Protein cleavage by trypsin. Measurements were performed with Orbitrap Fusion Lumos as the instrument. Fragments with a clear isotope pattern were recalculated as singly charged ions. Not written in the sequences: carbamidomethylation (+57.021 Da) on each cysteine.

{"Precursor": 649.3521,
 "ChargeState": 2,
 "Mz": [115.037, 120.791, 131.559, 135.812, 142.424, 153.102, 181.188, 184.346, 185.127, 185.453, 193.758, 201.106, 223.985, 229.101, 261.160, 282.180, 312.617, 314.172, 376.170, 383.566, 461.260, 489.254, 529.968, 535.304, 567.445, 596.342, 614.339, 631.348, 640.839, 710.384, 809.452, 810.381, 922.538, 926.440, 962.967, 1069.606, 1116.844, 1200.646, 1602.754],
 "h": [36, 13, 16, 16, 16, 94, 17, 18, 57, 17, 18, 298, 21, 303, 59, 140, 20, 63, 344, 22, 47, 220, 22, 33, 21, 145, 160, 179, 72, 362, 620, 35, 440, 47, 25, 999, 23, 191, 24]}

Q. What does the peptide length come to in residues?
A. 11 residues long.

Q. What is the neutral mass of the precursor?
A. 1296.690 Da, obtained as 2 × (m/z − 1.00728).

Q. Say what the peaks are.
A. 185.127 -> y1, 201.106 -> a2, 229.101 -> b2, 261.160 -> int FI, 282.180 -> y2, 376.170 -> b3, 461.260 -> a4, 489.254 -> b4, 535.304 -> y9(2+), 596.342 -> y5, 640.839 -> prec-NH3(2+), 710.384 -> y6, 809.452 -> y7, 922.538 -> y8, 1069.606 -> y9, 1200.646 -> y10

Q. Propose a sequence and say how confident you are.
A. PMFIVNTNVPR(+10) (almost certain, 99%)

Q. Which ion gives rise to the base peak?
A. m/z 1069.606 is y9: the last 9 residues (FIVNTNVPR), charge 1+.

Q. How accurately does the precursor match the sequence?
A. m/z (calc) = 649.3517; error = +0.7 ppm.